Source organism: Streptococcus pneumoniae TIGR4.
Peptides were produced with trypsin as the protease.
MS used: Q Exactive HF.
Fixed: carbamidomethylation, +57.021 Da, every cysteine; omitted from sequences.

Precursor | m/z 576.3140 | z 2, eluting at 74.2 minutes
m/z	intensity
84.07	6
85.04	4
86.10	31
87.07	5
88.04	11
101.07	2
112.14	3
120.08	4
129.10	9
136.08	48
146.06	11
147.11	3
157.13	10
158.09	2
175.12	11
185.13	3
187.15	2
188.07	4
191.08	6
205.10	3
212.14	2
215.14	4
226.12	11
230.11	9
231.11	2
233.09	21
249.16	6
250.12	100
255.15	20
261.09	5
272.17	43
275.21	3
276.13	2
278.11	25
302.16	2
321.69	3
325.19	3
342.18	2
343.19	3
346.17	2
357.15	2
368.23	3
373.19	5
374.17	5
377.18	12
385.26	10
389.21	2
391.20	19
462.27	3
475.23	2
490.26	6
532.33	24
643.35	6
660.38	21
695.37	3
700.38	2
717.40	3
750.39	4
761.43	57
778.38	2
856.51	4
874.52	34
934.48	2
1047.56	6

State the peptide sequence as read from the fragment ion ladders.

Precursor m/z 576.3140, charge 2+, neutral mass 1150.613 Da.

y ladder from the C-terminus, baseline water + proton = 19.018:
y1 175.12: +156.10 = R
y2 272.17: +97.05 = P
y3 385.26: +113.09 = L/I
y4 532.33: +147.07 = F
y5 660.38: +128.05 = Q
y6 761.43: +101.05 = T
y7 874.52: +113.09 = L/I
Intact peptide (MH+) less the final y ion: 277.10 = possibly N + Y (order not shown)

The b-ion series, read from the N-terminus, with a start of 1.007 (one proton):
b2 278.11: +277.10 = possibly N + Y (order not shown)
b3 391.20: +113.09 = L/I

These singly charged ions give only part of the sequence: {277.10}LTQFLPR. L stands for leucine or isoleucine, which have the same mass.

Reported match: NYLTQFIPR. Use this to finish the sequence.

277.10 Da is NY, whose residues add up to 277.106.
The whole peptide comes to 1150.613 Da, against 1150.613 measured.

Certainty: very high, 99%
Fragment matches: 175.12 -> y1 +R, 272.17 -> y2 +P, 385.26 -> y3 +I, 532.33 -> y4 +F, 660.38 -> y5 +Q, 761.43 -> y6 +T, 874.52 -> y7 +L, 278.11 -> b2 +NY, 391.20 -> b3 +L, 158.09 -> y1-NH3, 255.15 -> y2-NH3, 368.23 -> y3-NH3, 643.35 -> y5-NH3, 856.51 -> y7-H2O, 261.09 -> b2-NH3, 373.19 -> b3-H2O, 374.17 -> b3-NH3, 250.12 -> a2, 187.15 -> int(LT-CO), 215.14 -> int(LT), 230.11 -> int(TQ), 325.19 -> int(LTQ-H2O), 343.19 -> int(LTQ), 377.18 -> int(TQF), 490.26 -> int(LTQF), 86.10 -> L/I immonium, 101.07 -> Q immonium, 120.08 -> F immonium, 136.08 -> Y immonium